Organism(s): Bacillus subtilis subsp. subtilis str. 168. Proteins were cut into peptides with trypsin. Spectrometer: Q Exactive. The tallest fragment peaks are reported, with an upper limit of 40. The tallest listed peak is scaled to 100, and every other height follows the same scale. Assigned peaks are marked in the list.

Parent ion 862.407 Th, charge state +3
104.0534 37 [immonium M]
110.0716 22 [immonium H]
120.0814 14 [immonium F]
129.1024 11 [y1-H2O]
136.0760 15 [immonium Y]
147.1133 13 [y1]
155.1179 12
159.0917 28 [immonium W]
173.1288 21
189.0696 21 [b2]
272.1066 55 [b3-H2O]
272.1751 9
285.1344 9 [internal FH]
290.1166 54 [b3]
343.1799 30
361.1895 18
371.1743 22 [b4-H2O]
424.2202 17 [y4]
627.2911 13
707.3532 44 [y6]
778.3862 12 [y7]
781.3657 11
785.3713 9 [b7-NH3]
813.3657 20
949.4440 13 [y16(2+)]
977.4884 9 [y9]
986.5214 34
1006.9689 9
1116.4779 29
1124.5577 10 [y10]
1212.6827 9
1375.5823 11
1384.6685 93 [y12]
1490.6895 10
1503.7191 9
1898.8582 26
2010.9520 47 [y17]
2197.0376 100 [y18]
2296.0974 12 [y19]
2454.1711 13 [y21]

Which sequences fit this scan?
MGTVWINDFHPYFAQAPWGGYK (very strong)

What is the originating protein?
Betaine aldehyde dehydrogenase (gbsA, P71016), residues 433 to 454.

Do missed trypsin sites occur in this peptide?
No missed sites.

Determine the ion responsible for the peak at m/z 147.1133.
For m/z 147.1133, the assignment is y1: the last residue (K), charge 1+.